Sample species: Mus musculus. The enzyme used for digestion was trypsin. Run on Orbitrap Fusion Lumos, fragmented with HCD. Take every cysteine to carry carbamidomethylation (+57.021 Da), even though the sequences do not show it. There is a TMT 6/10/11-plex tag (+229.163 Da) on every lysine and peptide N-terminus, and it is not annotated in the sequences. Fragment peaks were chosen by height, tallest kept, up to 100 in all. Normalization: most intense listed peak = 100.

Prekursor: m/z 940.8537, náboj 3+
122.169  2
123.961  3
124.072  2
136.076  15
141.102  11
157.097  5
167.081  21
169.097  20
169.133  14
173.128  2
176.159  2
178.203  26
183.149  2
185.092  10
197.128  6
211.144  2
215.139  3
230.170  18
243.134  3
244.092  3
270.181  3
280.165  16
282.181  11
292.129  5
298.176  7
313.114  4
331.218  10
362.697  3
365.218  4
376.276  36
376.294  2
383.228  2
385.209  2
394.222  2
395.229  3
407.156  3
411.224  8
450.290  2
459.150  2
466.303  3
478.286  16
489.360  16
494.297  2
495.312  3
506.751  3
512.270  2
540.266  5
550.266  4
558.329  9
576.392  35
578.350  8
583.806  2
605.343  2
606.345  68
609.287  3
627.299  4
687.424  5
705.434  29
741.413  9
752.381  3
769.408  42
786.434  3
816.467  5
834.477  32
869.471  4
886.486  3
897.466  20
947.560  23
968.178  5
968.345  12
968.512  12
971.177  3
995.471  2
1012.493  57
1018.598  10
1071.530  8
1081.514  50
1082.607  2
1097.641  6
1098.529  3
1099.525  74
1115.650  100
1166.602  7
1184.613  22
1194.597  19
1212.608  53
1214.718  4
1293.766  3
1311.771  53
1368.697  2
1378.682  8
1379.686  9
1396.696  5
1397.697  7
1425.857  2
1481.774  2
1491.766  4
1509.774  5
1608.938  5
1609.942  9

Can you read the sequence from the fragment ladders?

Precursor m/z 940.8537 at 3+ works out to 2819.539 Da neutral mass.

Reading the y ions from the C-terminus, with water plus a proton (19.018) as the start:
y1 376.276: +357.258 = K(+229.16)
y2 489.360: +113.084 = L/I
y3 576.392: +87.032 = S
y4 705.434: +129.042 = E
y5 834.477: +129.043 = E
y6 947.560: +113.083 = L/I
y7 1018.598: +71.038 = A
y8 1115.650: +97.052 = P
y9 1214.718: +99.068 = V
y10 1311.771: +97.053 = P
y? 1608.938: +297.167 = an unread stretch
From the last y ion up to MH+: 1211.61 = an unread stretch

b ions: N-terminus first, starting mass one proton (1.007):
b1 331.218: +330.211 = T with the terminal +229.16
b2 478.286: +147.068 = F
b3 606.345: +128.059 = Q
b4 769.408: +163.063 = Y
b5 897.466: +128.058 = Q
b6 1012.493: +115.027 = D
b7 1099.525: +87.032 = S
b8 1212.608: +113.083 = L/I
b10 1396.696: +184.088 = perhaps P + S (order unknown)
b11 1509.774: +113.078 = L/I

The steps fix TFQYQDSL[184.088]LPVPALEESLK, where a mass stands for residues that they leave open. L stands for leucine or isoleucine, which have the same mass.

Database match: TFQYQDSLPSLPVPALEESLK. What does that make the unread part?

184.088 = PS (calculated 184.085)
The whole peptide comes to 2819.536 Da, against 2819.539 measured.

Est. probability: 0.99
Peak annotations:
136.076: immonium Y
141.102: PA-CO internal
157.097: PS-CO internal
167.081: PS-H2O internal
169.097: PA internal
169.133: PV-CO internal
183.149: LP-CO internal
185.092: PS internal
197.128: PV internal
211.144: LP internal
215.139: LE-CO internal
230.170: tag ion
243.134: LE internal
244.092: QD internal
280.165: SLP-H2O internal
282.181: PAL internal
292.129: QY internal
298.176: SLP internal
331.218: b1
365.218: PVPA internal
376.276: y1
385.209: SLPS internal
395.229: PSLP internal
407.156: YQD internal
411.224: PALE internal
450.290: a2
478.286: b2
489.360: y2
494.297: PSLPV internal
540.266: PALEE internal
558.329: y8 2+
576.392: y3
578.350: a3
606.345: b3
627.299: PALEES internal
687.424: y4-H2O
705.434: y4
741.413: a4
752.381: b4-NH3
769.408: b4
816.467: y5-H2O
834.477: y5
869.471: a5
897.466: b5
947.560: y6
995.471: b6-NH3
1012.493: b6
1018.598: y7
1071.530: a7
1081.514: b7-H2O
1097.641: y8-H2O
1099.525: b7
1115.650: y8
1184.613: a8
1194.597: b8-H2O
1212.608: b8
1214.718: y9
1293.766: y10-H2O
1311.771: y10
1368.697: a10
1378.682: b10-H2O
1379.686: b10-H2O 13C
1396.696: b10
1397.697: b10 13C
1481.774: a11
1491.766: b11-H2O
1509.774: b11
1608.938: y13
1609.942: y13 13C